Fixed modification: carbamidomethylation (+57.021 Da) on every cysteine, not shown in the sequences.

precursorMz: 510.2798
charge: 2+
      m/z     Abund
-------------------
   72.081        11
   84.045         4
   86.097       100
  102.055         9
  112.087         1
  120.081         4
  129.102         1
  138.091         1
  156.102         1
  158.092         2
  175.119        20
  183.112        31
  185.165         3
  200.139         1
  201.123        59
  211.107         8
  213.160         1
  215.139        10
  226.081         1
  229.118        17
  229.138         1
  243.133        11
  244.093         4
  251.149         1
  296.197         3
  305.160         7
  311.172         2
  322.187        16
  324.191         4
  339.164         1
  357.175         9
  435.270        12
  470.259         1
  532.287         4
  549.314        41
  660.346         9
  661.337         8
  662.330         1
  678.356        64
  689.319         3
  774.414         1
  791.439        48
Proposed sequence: EVIQ[Deamidated]NIFR, probability 0.98
Elemental formula: C46H74N12O14
Calculated mass: 1018.5447 Da
Precursor error: +0.3 ppm
Matched intensity: 87%
Cleavages seen: 6 of 7
Fragment ions: 72.081 -> immonium V; 84.045 -> immonium E-H2O; 86.097 -> immonium L/I; 102.055 -> a1; 112.087 -> immonium R-NH3; 120.081 -> immonium F; 158.092 -> y1-NH3; 175.119 -> y1; 185.165 -> int(VI-CO); 201.123 -> a2; 211.107 -> b2-H2O; 213.160 -> int(VI); 215.139 -> int(IQ[Deamidated]-CO); 229.118 -> b2; 243.133 -> int(IQ[Deamidated]); 244.093 -> int(Q[Deamidated]N); 305.160 -> y2-NH3; 322.187 -> y2; 324.191 -> b3-H2O; 357.175 -> int(IQ[Deamidated]N); 435.270 -> y3; 470.259 -> int(IQ[Deamidated]NI); 532.287 -> y4-NH3; 549.314 -> y4; 678.356 -> y5; 774.414 -> y6-NH3; 791.439 -> y6

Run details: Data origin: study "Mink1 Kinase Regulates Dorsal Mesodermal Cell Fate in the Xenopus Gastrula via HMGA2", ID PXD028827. The biological source of the sample is Xenopus tropicalis. Uninjected control and mink1 CRISPR (crispant) embryos were collected at gastrula stages 10, 11.5 and 12 (stage 12 crispants split into phenotypic and normal-looking embryos) for proteomics to find mink1 targets, each sample analysed as an enriched fraction and its flow-through. Sample details: material: whole embryo lysate, soluble fraction; genotype: mink1 crispant; treatment: Cas9 with mink1 sgRNA injection; time: stage 12. The instrument in this experiment was LTQ Orbitrap Elite.